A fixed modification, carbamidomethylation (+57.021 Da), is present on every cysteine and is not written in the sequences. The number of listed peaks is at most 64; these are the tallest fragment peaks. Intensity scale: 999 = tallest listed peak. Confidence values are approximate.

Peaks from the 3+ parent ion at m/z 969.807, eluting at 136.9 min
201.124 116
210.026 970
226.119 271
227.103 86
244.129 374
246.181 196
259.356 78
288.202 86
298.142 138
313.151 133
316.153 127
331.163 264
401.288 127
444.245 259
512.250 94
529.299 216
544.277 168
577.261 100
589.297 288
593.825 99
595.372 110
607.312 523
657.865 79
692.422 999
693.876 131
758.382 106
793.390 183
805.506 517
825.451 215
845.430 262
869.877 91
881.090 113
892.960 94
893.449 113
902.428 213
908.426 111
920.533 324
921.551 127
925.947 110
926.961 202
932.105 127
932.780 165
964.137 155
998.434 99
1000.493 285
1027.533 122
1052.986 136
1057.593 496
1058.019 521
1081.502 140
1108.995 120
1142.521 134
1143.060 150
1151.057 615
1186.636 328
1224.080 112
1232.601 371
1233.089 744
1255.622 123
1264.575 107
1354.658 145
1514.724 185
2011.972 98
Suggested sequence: ISDKYWDFYSSESLEHDLPGHLLR (secure)
Modified residues: none
Chemical formula: C133H191N33O41
Share of listed intensity explained: 61%
Precursor neutral mass: 2906.399 Da
Matched peaks: 201.124 b(2), 244.129 internal DK, 288.202 y(2), 298.142 b(3)-H2O, 313.151 internal SDK-H2O, 316.153 b(3), 331.163 internal SDK, 401.288 y(3), 444.245 b(4), 529.299 y(9)^2+, 589.297 b(5)-H2O, 593.825 y(10)^2+, 595.372 y(5), 607.312 b(5), 692.422 y(6), 693.876 y(12)^2+, 793.390 b(6), 805.506 y(7), 845.430 y(15)^2+, 908.426 b(7), 920.533 y(8), 926.961 y(16)^2+, 932.105 y(23)^3+, 964.137 p-NH3^3+, 1000.493 y(17)^2+, 1057.593 y(9), 1058.019 y(18)^2+, 1142.521 y(19)-NH3^2+, 1151.057 y(19)^2+, 1186.636 y(10), 1224.080 y(20)-NH3^2+, 1232.601 y(20)^2+

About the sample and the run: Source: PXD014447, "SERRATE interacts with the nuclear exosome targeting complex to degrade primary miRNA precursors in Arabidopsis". The sample comes from Arabidopsis thaliana. The protease used was trypsin. The experiment used Q Exactive as its mass spectrometer.